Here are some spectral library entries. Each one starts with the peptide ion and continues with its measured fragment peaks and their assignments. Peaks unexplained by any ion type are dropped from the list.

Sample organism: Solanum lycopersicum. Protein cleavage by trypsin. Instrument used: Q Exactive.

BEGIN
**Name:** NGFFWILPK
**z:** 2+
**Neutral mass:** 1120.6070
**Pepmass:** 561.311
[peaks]
120.081  64 [immonium F]
129.102  10 [y1-H2O]
159.092  12 [immonium W]
172.072  20 [b2]
226.154  14 [y2-H2O]
244.166  100 [y2]
319.141  11 [b3]
334.157  35 [internal FW]
357.249  15 [y3]
END
Est. probability: 0.99

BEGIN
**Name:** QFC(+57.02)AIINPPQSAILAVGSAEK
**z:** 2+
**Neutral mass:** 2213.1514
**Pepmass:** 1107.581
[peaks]
129.102  6 [y1-H2O]
133.043  4 [immonium C(cam)]
276.133  4 [b2]
308.104  3 [internal FC(+57.02)]
345.158  9 [internal C(+57.02)AI]
379.144  5 [internal FC(+57.02)A]
419.140  20 [b3-NH3]
436.167  13 [b3]
489.193  11 [b4-H2O]
490.176  23 [b4-NH3]
491.247  15 [y5]
492.231  6 [internal FC(+57.02)AI]
507.206  19 [b4]
590.310  5 [y6]
592.294  4 [a5]
603.263  4 [b5-NH3]
620.289  18 [b5]
661.355  6 [y7]
684.383  4 [y14(2+)]
774.436  6 [y8]
829.406  6 [b7-H2O]
830.396  5 [b7-NH3]
1099.065  5 [prec-NH3(2+)]
1270.706  16 [y13]
1349.750  4 [y14-H2O]
1367.752  100 [y14]
1481.800  16 [y15]
1482.803  16 [y15 iso1]
1594.883  11 [y16]
END
Est. probability: 0.99

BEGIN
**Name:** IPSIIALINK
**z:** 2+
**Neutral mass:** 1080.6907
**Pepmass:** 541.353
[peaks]
129.102  100 [y1-H2O]
130.086  27 [y1-NH3]
147.113  30 [y1]
183.149  79 [a2]
211.144  87 [b2]
261.157  33 [y2]
298.176  36 [b3]
484.812  28 [y9(2+)]
558.364  45 [y5]
671.444  45 [y6]
784.535  24 [y7]
871.557  38 [y8]
END
Est. probability: 0.99